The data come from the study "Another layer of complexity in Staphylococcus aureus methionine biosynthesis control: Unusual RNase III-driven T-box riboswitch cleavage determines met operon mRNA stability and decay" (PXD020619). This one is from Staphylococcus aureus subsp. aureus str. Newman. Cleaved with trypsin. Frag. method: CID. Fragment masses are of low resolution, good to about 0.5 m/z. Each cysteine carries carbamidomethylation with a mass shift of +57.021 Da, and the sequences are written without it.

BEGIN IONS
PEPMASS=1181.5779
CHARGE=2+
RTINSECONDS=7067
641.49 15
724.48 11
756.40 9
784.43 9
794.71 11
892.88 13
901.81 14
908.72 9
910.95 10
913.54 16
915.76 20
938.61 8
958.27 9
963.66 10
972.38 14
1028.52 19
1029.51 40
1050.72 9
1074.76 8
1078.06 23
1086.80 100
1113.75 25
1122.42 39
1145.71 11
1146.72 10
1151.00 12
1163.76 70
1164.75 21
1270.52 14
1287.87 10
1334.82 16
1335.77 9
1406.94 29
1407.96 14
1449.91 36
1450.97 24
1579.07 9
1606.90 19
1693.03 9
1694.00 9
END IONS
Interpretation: DVVLDVDSIK(+8)EIDENHLNDAT (almost certain, 99%)
Modified residues: a heavy SILAC label on K10
Calculated mass: 2361.1427 Da
Backbone bonds with an ion: 10 of 20
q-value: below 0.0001
Order not fixed by the main ion series: D1-V6, S8-I12, L17-N18
Peak assignments:
784.43  y7
913.54  y8
1028.52  y9
1606.90  y14
641.49  b6
756.40  b7
1334.82  b12
1449.91  b13
1693.03  b15
915.76  b16 2+
1029.51  b18 2+
1086.80  b19 2+
1122.42  b20 2+
938.61  b9-H2O
1074.76  y19 2+ or b10-H2O
1335.77  b12 isotope
1450.97  b13 isotope
1694.00  b15 isotope